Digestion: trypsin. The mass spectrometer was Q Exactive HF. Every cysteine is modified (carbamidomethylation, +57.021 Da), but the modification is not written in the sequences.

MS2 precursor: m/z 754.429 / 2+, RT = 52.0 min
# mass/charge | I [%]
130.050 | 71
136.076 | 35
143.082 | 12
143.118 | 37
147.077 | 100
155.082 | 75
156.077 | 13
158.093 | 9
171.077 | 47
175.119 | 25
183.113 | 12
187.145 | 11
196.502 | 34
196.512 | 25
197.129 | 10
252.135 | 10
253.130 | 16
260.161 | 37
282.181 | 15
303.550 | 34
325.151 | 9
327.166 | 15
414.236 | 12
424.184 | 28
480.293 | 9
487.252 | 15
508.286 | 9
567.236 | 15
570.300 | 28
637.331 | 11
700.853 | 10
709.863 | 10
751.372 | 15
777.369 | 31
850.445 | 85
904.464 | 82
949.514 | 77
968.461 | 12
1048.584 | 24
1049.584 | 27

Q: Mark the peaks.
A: 147.08 y1 +Q, 260.16 y2 +I, 508.29 b5, 637.33 b6 +E, 751.37 b7 +N, 850.45 b8 +V, 949.51 b9 +V, 1048.58 b10 +V, 130.05 y1-NH3, 282.18 b3-H2O, 480.29 a5, 1049.58 b10 13C

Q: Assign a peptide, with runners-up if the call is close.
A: VLSAHENVVVVTIQ
Certainty: 99%